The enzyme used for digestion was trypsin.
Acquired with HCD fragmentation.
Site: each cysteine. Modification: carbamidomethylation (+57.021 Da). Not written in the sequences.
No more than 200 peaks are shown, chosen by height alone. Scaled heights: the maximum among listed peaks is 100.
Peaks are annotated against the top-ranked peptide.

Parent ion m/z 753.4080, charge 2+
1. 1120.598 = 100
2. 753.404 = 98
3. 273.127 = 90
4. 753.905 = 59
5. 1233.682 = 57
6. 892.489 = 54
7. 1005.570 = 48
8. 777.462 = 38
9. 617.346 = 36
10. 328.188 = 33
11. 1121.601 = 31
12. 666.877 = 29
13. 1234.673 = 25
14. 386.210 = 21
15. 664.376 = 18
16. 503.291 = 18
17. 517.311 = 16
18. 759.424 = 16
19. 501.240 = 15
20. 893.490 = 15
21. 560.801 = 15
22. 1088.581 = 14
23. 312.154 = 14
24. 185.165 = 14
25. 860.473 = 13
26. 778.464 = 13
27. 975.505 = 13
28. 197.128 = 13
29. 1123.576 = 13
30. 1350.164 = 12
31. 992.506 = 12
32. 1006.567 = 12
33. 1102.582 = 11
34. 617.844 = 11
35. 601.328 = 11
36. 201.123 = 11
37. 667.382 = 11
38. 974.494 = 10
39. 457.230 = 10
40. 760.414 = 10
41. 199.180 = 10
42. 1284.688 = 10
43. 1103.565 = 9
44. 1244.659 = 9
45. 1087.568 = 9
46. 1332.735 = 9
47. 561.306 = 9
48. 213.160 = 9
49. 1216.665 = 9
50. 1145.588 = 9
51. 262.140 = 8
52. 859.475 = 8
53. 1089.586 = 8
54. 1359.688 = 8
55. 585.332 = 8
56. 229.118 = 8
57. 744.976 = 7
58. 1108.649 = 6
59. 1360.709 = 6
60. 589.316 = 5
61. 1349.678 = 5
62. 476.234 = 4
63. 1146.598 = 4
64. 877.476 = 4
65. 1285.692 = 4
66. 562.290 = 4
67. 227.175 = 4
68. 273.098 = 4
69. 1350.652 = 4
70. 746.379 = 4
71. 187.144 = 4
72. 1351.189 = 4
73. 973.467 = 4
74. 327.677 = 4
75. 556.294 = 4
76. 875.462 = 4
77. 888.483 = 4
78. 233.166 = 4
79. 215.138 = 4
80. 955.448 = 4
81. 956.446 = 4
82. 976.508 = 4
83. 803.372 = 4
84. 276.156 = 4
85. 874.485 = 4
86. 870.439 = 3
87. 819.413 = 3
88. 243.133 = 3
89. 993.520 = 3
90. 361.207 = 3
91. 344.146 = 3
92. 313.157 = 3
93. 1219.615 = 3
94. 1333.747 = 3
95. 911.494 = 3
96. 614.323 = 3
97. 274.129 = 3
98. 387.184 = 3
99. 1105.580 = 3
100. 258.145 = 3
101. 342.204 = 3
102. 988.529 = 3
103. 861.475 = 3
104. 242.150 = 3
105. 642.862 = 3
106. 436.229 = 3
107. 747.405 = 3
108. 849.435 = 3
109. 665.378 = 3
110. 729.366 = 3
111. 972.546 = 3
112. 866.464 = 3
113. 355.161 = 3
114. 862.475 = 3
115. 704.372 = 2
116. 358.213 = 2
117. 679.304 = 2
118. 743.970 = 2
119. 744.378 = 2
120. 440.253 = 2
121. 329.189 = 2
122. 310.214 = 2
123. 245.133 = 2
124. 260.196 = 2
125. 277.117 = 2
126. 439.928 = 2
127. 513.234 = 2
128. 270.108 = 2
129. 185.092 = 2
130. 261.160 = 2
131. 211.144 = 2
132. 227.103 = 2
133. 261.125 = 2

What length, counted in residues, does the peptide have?
The peptide is 12 residues long.

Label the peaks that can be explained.
185.165 int. VL-CO
201.123 int. LD-CO
213.160 int. VL
229.118 int. LD
233.166 int. LF-CO
245.133 a2
261.160 int. LF
262.140 y2
273.127 b2
274.129 b2+i
328.188 int. VLD
329.189 int. VLD+i
342.204 int. LDL
344.146 int. DLD
358.213 a3
361.207 y3
386.210 b3
457.230 int. LDLD
501.240 b4
503.291 y8^2
517.311 y4
560.801 y9^2
561.306 y9^2+i
614.323 b5
617.346 y10^2
617.844 y10^2+i
664.376 y5
665.378 y5+i
666.877 y11^2
667.382 y11^2+i
753.404 p^2
753.905 p^2+i
777.462 y6
778.464 y6+i
874.485 y7-H2O
875.462 y7-NH3
892.489 y7
893.490 y7+i
988.529 y8-NH3
1005.570 y8
1006.567 y8+i
1102.582 y9-H2O
1103.565 y9-NH3
1120.598 y9
1121.601 y9+i
1145.588 b9
1146.598 b9+i
1216.665 y10-NH3
1233.682 y10
1244.659 b10
1332.735 y11
1333.747 y11+i
1359.688 b11

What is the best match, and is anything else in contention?
1. (ac)-MVLDLDLFRVDK: 0.99

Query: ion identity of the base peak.
Ion: y9. m/z: 1120.598. Corresponds to the last 9 residues (DLDLFRVDK), charge 1+.

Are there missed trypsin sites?
The chain stayed uncut after R9, which makes 1.